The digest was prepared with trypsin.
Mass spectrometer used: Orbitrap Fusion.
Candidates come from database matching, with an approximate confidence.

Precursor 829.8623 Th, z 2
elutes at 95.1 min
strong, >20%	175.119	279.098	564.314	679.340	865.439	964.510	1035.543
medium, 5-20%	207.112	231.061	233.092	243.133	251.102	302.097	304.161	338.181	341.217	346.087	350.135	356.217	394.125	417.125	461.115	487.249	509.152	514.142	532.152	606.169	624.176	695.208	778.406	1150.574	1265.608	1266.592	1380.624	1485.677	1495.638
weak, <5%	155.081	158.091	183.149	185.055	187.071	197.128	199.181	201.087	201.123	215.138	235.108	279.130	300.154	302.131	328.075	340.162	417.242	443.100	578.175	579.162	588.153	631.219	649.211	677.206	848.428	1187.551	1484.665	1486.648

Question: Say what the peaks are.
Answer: y1 175.12 | y2 304.16 | y3 417.24 | y4 564.31 | y5 679.34 | y6 778.41 | y7 865.44 | y8 964.51 | y9 1035.54 | y10 1150.57 | y11 1265.61 | y12 1380.62 | y13 1495.64 | b2 279.10 | b3 394.13 | b4 509.15 | b5 624.18 | b6 695.21 | y1-17 158.09 | b5-18 606.17 | b6-18 677.21 | a2 251.10 | internal-DA 187.07 | internal-IE-28 215.14 | internal-DD 231.06 | internal-IE 243.13 | internal-DDA 302.10 | internal-SVD 302.13 | internal-DDD 346.09 | internal-DDDA 417.13 | internal-DDDD 461.12

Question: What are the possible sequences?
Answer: YDDDDAVSVDFIER, 99%

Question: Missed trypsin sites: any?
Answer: Missed sites: 0.

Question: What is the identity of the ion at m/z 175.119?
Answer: Ion: y1. m/z: 175.119. Corresponds to the last residue (R), charge 1+.

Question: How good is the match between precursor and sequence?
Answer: The expected m/z is 829.8627, making the error -0.4 ppm.